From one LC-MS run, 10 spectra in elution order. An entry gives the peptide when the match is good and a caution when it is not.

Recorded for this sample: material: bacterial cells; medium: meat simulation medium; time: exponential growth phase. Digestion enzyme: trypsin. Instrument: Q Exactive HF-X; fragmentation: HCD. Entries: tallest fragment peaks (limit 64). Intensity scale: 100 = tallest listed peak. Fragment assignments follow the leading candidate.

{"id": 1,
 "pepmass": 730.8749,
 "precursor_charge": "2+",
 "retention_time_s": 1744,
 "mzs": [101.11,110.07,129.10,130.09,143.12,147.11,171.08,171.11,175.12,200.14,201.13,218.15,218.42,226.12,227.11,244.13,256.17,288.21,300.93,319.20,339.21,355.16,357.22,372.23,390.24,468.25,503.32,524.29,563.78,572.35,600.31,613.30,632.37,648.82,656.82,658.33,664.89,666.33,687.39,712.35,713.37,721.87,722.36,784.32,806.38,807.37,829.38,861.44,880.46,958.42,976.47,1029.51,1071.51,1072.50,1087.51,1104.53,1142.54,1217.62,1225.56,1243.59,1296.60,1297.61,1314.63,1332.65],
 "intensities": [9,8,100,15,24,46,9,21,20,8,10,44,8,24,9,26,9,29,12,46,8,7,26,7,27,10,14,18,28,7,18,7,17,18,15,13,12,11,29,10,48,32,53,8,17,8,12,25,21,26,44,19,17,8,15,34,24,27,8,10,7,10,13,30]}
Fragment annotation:
y(1) +K 147.11
y(2) +A 218.15
y(3) +T 319.20
y(4) +A 390.24
y(5) +L 503.32
y(6) +E 632.37
y(8) +ND 861.44
y(9) +D 976.47
y(10) +Q 1104.53
y(11) +I 1217.62
y(12) +D 1332.65
b(2) +KD 244.13
b(3) +I 357.22
b(5) +QD 600.31
b(7) +ND 829.38
b(8) +E 958.42
b(9) +L 1071.51
b(10) +A 1142.54
b(11) +T 1243.59
b(12) +A 1314.63
y(1)-H2O 129.10
y(1)-NH3 130.09
y(2)-H2O 200.14
y(2)-NH3 201.13
y(4)-H2O 372.23
y(10)-NH3 1087.51
b(2)-H2O 226.12
b(2)-NH3 227.11
b(3)-H2O 339.21
b(4)-NH3 468.25
b(11)-H2O(2+) 613.30
b(12)-NH3 1297.61
b(12)-H2O(2+) 648.82
a(1) 101.11
prec-H2O(2+) 721.87
prec-NH3(2+) 722.36
Call: KDIQDNDELATAK [0.99]
Observed mass: 1459.735 Da

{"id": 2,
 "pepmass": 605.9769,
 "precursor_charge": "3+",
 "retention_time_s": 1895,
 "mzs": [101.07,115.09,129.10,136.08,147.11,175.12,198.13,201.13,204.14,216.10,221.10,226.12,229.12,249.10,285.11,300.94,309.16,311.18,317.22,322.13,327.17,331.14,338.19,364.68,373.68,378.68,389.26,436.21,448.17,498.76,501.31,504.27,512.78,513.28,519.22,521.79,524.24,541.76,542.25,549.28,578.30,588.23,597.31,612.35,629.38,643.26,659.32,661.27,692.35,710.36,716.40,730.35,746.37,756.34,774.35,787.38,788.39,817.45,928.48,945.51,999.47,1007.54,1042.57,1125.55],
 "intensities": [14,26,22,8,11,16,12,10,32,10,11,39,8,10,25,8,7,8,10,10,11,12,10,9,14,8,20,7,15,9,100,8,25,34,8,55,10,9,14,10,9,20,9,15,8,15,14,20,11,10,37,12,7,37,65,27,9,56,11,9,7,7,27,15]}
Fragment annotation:
y(1) +K 147.11
y(2) +G 204.14
y(3) +I 317.22
y(5) +PS 501.31
y(6) +Q 629.38
y(7) +S 716.40
y(8) +T 817.45
y(9) +Q 945.51
y(10) +P 1042.57
y(10)(2+) 521.79
b(2) +M[+15.9949]T 249.10
b(6) 661.27
b(6)(2+) 331.14
b(7) +L 774.35
b(9) +PQ 999.47
y(1)-H2O 129.10
y(6)-NH3 612.35
y(9)-NH3 928.48
y(10)-H2O(2+) 512.78
y(10)-NH3(2+) 513.28
b(6)-H2O 643.26
b(6)-H2O(2+) 322.13
b(7)-CH4SO 710.36
b(7)-H2O 756.34
b(7)-H2O(2+) 378.68
b(10)-H2O(2+) 541.76
b(10)-NH3(2+) 542.25
PQ-CO internal 198.13
SL internal 201.13
SQ internal 216.10
PQ internal 226.12
PQT-H2O internal 309.16
PQT internal 327.17
HSL internal 338.19
imm. Q 101.07
Call: M[+15.9949]TTSHSLPQTSQPSIGK [0.99]
Observed mass: 1814.909 Da

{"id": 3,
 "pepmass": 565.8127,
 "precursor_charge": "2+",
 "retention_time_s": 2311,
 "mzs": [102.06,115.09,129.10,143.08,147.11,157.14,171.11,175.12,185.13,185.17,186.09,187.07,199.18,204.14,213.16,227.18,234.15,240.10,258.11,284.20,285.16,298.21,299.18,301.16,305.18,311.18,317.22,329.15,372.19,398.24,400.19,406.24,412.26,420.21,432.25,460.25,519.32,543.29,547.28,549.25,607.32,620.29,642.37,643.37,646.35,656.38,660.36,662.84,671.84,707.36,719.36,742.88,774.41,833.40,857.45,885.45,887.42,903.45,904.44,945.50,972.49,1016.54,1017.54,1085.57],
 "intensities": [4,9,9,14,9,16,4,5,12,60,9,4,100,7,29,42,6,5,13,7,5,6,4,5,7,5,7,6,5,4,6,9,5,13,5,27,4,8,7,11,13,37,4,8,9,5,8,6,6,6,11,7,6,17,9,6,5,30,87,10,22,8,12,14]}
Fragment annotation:
y(1) +R 175.12
y(4) +GGM 420.21
y(5) +E 549.25
y(6) +A 620.29
y(7) +V 719.36
y(8) +N 833.40
y(9) +A 904.44
y(10) +I 1017.54
b(2) +II 227.18
b(3) +A 298.21
b(4) +N 412.26
y(9)-NH3 887.42
a(2) 199.18
AEG-H2O internal 240.10
AEG internal 258.11
ANV internal 285.16
IAN internal 299.18
IANV internal 398.24
imm. E 102.06
Call: IIANVAEGGMR [0.99]
Observed mass: 1129.611 Da
Likely also present: LVAAEGAIDSNHLTTGK [z=3] - y(1) 147.11, y(2) 204.14, b(2) 213.16, b(3) 284.20, y(3) 305.18, y(4) 406.24, y(5) 519.32, y(6) 656.38, y(8) 857.45, y(9) 972.49, y(10) 1085.57

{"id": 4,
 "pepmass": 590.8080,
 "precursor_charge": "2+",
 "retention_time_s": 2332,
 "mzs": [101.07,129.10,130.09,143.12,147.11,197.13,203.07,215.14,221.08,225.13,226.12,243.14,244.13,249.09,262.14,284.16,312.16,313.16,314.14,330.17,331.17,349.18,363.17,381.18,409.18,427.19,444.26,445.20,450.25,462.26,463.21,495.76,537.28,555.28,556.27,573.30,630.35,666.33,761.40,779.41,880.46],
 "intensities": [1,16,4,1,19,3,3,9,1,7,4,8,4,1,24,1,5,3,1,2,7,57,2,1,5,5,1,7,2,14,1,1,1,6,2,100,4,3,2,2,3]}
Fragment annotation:
y(4) 450.25
y(6) +TD 666.33
y(7) +L 779.41
y(8) +T 880.46
y(10)(2+) +TQ 555.28
y(7)-H2O 761.40
y(9)-H2O(2+) 495.76
imm. Q 101.07
Call: ATQTLTDAGFR [0.85]
Observed mass: 1179.601 Da

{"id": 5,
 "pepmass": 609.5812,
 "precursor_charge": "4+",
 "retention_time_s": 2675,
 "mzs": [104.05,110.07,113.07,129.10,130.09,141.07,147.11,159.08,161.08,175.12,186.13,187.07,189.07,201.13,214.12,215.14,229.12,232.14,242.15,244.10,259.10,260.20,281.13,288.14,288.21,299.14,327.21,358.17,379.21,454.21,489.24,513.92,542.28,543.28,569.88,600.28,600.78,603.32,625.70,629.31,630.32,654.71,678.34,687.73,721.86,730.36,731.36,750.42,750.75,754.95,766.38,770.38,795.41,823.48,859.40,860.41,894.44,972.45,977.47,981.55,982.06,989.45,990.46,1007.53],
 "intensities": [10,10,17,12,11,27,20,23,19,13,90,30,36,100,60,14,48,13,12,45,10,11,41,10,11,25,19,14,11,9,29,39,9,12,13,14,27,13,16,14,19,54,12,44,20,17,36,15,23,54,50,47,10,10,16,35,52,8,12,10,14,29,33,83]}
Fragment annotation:
y(1) +K 147.11
y(2) +I 260.20
y(10)(2+) 569.88
y(14)(2+) 754.95
y(15)(2+) +H 823.48
y(18)(3+) +GAT 625.70
y(19)(2+) +S 981.55
y(19)(3+) 654.71
y(20)(3+) +V 687.73
y(22)(3+) +GM 750.42
b(2) +AD 187.07
b(3) +G 244.10
y(1)-H2O 129.10
y(1)-NH3 130.09
a(2) 159.08
GMV internal 288.14
imm. M 104.05
imm. H 110.07
y(22)(3+) 13C 750.75
y(19)(2+) 13C 982.06
Call: ADGMVSGATHPTGDTVRPALQIIK [0.90]
Observed mass: 2434.296 Da

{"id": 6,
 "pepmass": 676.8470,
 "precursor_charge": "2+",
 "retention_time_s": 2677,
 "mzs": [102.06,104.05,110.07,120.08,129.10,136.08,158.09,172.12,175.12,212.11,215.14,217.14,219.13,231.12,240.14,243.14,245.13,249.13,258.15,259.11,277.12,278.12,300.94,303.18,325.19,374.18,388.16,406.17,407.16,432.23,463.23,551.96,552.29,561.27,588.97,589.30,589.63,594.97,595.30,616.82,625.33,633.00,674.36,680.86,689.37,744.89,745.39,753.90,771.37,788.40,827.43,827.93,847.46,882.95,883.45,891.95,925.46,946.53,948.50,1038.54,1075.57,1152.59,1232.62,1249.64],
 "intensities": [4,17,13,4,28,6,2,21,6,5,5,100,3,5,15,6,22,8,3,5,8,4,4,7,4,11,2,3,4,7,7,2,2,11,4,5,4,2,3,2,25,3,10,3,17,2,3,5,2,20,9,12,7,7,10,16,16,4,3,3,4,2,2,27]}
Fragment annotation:
y(1) +R 175.12
y(7) 847.46
y(8) +V 946.53
y(9) +E 1075.57
b(2) +YN 278.12
b(3) +E 407.16
y(1)-NH3 158.09
imm. E 102.06
imm. Y 136.08
Call: YNEVTDELITR [0.90]
Species: Leuconostoc gasicomitatum
Observed mass: 1351.679 Da

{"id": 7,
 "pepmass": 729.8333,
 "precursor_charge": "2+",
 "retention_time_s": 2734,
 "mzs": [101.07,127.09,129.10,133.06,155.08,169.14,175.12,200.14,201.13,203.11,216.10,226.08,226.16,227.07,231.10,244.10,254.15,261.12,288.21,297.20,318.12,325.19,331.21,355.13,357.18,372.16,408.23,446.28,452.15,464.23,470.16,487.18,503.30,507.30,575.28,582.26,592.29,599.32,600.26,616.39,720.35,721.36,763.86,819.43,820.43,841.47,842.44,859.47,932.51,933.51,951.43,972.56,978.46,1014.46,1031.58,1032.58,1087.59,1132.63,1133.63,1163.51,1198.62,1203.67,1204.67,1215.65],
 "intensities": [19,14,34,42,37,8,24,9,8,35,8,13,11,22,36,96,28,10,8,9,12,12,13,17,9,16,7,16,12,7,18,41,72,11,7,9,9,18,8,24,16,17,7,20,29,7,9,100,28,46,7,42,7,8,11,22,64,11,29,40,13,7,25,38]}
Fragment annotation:
y(8) 1014.46
Call: ESDLNENFTFDK [0.60]
Observed mass: 1457.652 Da

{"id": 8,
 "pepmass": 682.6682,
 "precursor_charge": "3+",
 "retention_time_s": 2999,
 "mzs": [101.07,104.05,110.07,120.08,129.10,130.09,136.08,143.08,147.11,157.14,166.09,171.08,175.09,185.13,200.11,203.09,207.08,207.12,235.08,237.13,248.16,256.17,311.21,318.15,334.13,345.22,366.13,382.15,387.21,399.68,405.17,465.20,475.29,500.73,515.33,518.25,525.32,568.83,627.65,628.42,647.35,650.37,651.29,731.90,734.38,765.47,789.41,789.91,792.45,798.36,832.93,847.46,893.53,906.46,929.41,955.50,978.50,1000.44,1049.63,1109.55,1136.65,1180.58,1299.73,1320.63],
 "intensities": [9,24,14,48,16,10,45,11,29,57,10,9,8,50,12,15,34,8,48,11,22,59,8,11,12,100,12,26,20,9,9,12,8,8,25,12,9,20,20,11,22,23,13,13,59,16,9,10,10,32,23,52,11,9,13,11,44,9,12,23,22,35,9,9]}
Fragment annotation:
y(1) +K 147.11
y(2) +T 248.16
y(3) +P 345.22
y(5) +GI 515.33
y(6) +I 628.42
y(7) +H 765.47
y(8) +Q 893.53
y(10) +GV 1049.63
y(10)(2+) 525.32
y(11) +S 1136.65
y(11)(2+) 568.83
y(12) +Y 1299.73
y(12)(2+) 650.37
y(13)(2+) +Y 731.90
y(14)(2+) +D 789.41
y(15)(2+) +S 832.93
y(16)(2+) +F 906.46
b(2) +M[+15.9949]S 235.08
b(3) +F 382.15
y(1)-H2O 129.10
y(1)-NH3 130.09
b(2)-CH4SO 171.08
b(3)-CH4SO 318.15
a(2) 207.08
SDY internal 366.13
imm. Q 101.07
imm. M 104.05
imm. H 110.07
imm. F 120.08
imm. Y 136.08
y(14)(2+) 13C 789.91
Call: M[+15.9949]SFSDYYSGVQHIGIPTK [0.99]
Observed mass: 2044.983 Da
Likely also present: AIAMMLSGDNITK [z=2] - b(2) 185.13, b(3) 256.17, b(4) 387.21, y(4) 475.29, b(5) 518.25, y(6) 647.35, y(7) 734.38, y(8) 847.46, y(9) 978.50, y(10) 1109.55, y(11) 1180.58

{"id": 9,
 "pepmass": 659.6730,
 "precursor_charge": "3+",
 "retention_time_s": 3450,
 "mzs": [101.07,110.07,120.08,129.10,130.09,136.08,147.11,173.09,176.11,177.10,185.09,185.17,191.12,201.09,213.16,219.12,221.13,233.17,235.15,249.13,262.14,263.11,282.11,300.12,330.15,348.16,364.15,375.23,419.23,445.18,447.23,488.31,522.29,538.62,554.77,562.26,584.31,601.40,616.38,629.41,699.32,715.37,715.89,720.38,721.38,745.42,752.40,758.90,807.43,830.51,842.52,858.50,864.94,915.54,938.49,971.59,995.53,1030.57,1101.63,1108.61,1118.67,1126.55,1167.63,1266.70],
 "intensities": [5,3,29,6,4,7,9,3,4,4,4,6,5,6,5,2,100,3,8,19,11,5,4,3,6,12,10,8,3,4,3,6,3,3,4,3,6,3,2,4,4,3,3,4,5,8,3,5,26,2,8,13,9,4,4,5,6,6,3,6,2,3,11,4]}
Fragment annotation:
y(1) +K 147.11
y(2) +D 262.14
y(3) +L 375.23
y(4) +L 488.31
y(5) +L 601.40
y(8) +GAW 915.54
y(9) +D 1030.57
y(10) +H 1167.63
y(10)(2+) 584.31
y(11) +V 1266.70
y(13)(2+) +SY 758.90
y(14)(2+) +P 807.43
y(14)(3+) 538.62
y(15)(2+) +D 864.94
b(2) +TF 249.13
b(3) +D 364.15
y(1)-H2O 129.10
y(1)-NH3 130.09
a(2) 221.13
PS internal 185.09
FD internal 263.11
DPS-H2O internal 282.11
DPS internal 300.12
PSY-H2O internal 330.15
PSY internal 348.16
PSYV internal 447.23
PSYVHD internal 699.32
imm. H 110.07
imm. F 120.08
imm. Y 136.08
Call: TFDPSYVHDGAWLLLDK [0.99]
Observed mass: 1975.997 Da

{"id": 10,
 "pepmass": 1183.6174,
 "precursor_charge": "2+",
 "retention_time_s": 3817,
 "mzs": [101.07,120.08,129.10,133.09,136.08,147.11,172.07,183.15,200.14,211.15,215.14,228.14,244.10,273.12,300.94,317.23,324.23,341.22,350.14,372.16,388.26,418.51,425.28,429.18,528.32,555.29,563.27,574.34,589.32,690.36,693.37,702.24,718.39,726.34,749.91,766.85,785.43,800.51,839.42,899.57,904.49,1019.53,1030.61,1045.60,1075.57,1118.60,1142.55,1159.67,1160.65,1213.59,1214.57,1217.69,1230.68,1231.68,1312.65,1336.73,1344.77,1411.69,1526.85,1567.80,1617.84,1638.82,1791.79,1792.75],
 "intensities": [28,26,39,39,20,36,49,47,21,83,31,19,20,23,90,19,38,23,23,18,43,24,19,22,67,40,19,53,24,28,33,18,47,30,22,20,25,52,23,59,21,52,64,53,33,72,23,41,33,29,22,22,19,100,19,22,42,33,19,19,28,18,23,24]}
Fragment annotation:
y(5) 589.32
y(6) +T 690.36
y(8) +TL 904.49
y(9) +D 1019.53
y(10) +V 1118.60
y(11) +I 1231.68
y(12) +I 1344.77
b(3) +YEG 350.14
y(7)-H2O 785.43
imm. F 120.08
imm. Y 136.08
Call: YEGFGPNGSLIIVDTLTSNVNR [0.90]
Observed mass: 2365.220 Da